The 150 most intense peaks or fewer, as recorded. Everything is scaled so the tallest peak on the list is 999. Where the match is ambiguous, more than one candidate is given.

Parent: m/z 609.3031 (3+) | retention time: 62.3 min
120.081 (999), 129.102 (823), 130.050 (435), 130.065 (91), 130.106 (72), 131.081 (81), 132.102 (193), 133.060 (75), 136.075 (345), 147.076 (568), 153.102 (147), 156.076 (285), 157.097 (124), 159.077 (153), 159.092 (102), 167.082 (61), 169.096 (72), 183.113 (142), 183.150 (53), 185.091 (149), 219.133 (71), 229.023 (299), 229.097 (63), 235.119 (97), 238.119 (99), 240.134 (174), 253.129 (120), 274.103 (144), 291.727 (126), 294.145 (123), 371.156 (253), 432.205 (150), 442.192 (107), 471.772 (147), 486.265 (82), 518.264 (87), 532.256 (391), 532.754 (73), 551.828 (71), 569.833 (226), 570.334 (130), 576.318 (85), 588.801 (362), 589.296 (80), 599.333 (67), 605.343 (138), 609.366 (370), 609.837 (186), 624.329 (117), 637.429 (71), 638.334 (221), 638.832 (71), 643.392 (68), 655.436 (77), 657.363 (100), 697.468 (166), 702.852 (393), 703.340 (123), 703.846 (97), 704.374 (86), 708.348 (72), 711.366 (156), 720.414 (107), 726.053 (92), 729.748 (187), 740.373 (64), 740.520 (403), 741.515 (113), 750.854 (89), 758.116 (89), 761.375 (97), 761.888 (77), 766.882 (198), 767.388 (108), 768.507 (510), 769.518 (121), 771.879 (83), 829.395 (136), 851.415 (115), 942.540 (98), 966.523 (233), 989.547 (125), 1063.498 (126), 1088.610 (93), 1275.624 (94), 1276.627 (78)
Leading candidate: KELAEEEPHLVEQFQ [0.99]
Modifications: none; Molecular formula: C81H124N20O28; Mass error: -1.1 ppm; Intensity explained: 31%; Bonds covered: 7 of 14; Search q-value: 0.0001; Organism: Homo sapiens
Fragment annotation: [(120.081, "imm(F)"), (147.076, "y1"), (130.050, "y1-NH3"), (702.852, "b12^2"), (532.256, "b9^2"), (588.801, "b10^2"), (638.334, "b11^2"), (766.882, "b13^2"), (240.134, "b2-H2O"), (829.395, "b7"), (1063.498, "b9"), (294.145, "y2"), (767.388, "b13^2 13C"), (704.374, "int PHLVEQ"), (576.318, "int PHLVE"), (532.754, "b9^2 13C"), (638.832, "b11^2 13C")]

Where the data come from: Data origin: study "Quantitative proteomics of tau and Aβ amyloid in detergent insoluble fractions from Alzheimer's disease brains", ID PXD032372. Source species: Homo sapiens. The sample: material: frontal cortex; clinical group: Alzheimer's disease. Digestion was done with Lys-N. Tandem mass spectra were obtained on Orbitrap Eclipse by means of HCD fragmentation.